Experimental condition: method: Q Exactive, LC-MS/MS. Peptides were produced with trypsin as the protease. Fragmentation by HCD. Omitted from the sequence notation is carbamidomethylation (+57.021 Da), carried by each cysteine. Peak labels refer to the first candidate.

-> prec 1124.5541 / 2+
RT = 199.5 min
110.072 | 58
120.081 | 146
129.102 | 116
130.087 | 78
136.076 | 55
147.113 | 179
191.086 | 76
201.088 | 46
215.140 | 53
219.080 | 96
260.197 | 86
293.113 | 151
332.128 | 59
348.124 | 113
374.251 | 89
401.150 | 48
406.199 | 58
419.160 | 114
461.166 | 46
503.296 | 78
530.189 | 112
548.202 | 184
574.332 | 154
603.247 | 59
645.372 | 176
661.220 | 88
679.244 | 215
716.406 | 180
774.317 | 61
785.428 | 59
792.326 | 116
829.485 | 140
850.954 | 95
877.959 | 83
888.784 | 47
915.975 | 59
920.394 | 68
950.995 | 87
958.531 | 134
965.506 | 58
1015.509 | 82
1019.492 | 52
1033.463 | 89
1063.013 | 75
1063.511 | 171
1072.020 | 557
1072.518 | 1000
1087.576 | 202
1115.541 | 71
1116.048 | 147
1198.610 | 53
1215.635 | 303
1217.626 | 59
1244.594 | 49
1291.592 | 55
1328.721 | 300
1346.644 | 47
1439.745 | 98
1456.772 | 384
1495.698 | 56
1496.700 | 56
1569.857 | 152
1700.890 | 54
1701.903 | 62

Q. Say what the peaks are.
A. y19-NH3^2+ 1072.518; y13 1456.772; y11 1215.635; y12 1328.721; b6 679.244; y10 1087.576; b5 548.202; y7 716.406; y1 147.113; y6 645.372; y5 574.332; y14 1569.857; prec-NH3^2+ 1116.048; y8 829.485; y9 958.531; y1-H2O 129.102; b7 792.326; b4 419.160; b3 348.124; b5-H2O 530.189; y13-NH3 1439.745; b2 219.080; y15^2+ 850.954; y3 374.251; b9 1033.463; y17^2+ 950.995; y18^2+ 1015.509; y1-NH3 130.087; y4 503.296; a2 191.086; prec-H2O^2+ 1115.541; b8 920.394; y15 isotope 1701.903; b7-H2O 774.317; y14^2+ 785.428; internal MEA 332.128; y15 1700.890; y11-NH3 1198.610; b4-H2O 401.150; internal EA 201.088

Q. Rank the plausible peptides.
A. SMEAEMIQLQEELAAAERAK
Chance of being right: 0.99
Other possibilities: none in contention

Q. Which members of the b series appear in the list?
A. b2, b3, b4, b5, b6, b7, b8 and b9.

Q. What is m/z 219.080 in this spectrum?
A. m/z 219.080 is labelled b2, which refers to the first 2 residues (SM), charge 1+.

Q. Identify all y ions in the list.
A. y1, y3, y4, y5, y6, y7, y8, y9, y10, y11, y12, y13, y14, y15, y17 and y18.

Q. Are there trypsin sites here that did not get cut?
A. Yes, 1: after R18.